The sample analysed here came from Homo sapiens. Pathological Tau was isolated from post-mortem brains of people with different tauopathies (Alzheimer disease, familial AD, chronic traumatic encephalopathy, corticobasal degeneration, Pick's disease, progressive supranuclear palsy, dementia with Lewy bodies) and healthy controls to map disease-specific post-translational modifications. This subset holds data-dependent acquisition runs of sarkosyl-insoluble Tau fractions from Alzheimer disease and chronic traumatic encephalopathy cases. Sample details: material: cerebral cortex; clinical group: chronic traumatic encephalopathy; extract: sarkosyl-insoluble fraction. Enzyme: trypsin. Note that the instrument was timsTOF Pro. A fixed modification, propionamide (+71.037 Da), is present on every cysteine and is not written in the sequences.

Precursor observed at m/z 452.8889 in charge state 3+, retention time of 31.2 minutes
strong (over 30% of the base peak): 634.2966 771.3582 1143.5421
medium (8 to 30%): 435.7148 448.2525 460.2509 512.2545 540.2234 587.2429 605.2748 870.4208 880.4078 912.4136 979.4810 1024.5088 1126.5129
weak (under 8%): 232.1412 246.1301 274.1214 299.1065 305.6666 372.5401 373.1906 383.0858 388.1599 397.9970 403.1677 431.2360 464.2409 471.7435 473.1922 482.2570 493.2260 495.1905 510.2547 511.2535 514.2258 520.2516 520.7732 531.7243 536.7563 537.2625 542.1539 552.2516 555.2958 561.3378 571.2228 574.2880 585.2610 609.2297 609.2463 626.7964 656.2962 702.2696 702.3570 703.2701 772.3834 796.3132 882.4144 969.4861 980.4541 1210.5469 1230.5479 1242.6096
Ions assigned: y6 (771.3582) | y5 (634.2966) | y9 (1143.5421) | y9-NH3 (1126.5129) | y7 (870.4208) | y4 (460.2509) | y7^2 (435.7148) | internal HCLD (540.2234) | y2 (232.1412) | y8 (969.4861) | internal VC (274.1214) | y10 (1242.6096) | internal VCV (373.1906) | b3 (388.1599)
Rank 1: NVCVVHCLDGR (99%)
Formula: C55H93N19O17S2
Calculated mass: 1355.6438 Da
Mass error: +0.8 ppm
Share of listed intensity explained: 56%
Cleavages seen: 8 of 10
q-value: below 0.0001
Source protein: Auxilin (DNAJC6, O75061)
Location: 158-168
Taxon: Homo sapiens
Order taken from the database: L8-D9, G10-R11